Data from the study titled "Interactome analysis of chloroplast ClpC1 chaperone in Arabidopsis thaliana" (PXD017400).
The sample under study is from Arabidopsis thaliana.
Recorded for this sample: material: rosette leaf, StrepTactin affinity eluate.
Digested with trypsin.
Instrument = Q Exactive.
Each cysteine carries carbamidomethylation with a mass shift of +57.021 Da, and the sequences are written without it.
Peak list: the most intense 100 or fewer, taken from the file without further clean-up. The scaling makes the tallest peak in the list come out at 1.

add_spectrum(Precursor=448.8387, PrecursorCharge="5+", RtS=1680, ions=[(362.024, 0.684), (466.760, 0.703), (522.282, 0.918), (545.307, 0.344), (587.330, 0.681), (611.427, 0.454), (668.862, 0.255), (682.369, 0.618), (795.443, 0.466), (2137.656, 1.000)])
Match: QGEGLKQYYLQHIHELQR (90%)
Modified residues: none
Formula: C100H154N30O29
Theoretical neutral mass: 2239.1498 Da
Precursor error: +3.3 ppm
Bonds covered: 6 of 17
Protein's organism: Arabidopsis thaliana
Observed mass: 2239.157 Da
Order not fixed by the main ion series: Q1-Y8, L10-Q11, E15-R18
Labelled peaks: y4 (545.307), y5 (682.369), y6 (795.443), y7++ (466.760), y9++ (587.330), y10++ (668.862), y8-NH3++ (522.282)